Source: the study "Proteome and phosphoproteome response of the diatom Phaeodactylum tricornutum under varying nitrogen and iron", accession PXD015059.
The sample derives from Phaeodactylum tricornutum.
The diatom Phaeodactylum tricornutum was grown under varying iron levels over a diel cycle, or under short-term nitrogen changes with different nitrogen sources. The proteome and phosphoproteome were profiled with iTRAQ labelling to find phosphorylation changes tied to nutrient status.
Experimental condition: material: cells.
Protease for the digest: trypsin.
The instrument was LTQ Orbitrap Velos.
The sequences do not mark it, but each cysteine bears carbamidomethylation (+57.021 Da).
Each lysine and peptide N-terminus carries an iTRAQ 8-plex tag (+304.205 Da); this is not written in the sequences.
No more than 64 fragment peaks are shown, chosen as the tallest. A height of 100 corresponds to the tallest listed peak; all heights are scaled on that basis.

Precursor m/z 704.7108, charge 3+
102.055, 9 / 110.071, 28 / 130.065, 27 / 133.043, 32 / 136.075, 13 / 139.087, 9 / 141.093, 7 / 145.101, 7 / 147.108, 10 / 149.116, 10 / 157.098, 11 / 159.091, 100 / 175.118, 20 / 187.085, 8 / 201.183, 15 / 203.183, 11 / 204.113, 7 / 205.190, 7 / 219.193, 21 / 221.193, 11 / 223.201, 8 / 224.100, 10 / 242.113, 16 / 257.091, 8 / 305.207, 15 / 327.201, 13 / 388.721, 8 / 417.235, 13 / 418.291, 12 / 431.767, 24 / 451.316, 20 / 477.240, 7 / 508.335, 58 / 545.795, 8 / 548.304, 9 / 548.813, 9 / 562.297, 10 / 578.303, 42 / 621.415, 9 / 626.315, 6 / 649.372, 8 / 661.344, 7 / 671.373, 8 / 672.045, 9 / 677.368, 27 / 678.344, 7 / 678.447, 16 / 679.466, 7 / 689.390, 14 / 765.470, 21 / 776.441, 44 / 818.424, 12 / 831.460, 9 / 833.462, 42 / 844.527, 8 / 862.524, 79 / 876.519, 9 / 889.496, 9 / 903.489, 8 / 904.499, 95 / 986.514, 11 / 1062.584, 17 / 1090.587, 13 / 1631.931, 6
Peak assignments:
immonium C(cam): 133.043
internal VG: 157.098
immonium W: 159.091
internal PSG-18: 224.100
internal PSG: 242.113
internal VVGA: 327.201
y6^2: 431.767
y1: 451.316
y2: 508.335
b3: 578.303
y3: 621.415
b4: 677.368
y4: 678.447
y5: 765.470
b5: 776.441
b6: 833.462
y6-18: 844.527
y6: 862.524
b7: 904.499
a8: 1062.584
b8: 1090.587
Proposed peptides: {"TGDVVGAWCPSGIGK": 0.99}
Chemical formula: C79[13C]14H150N24[15N]2O27S
Calculated mass: 2111.1295 Da
Precursor mass error: -8.9 ppm
Intensity explained: 61%
Cleavages seen: 12 of 14
Protein's organism: Phaeodactylum tricornutum
Observed mass: 2111.111 Da
Stretches of unproven order: T1-D3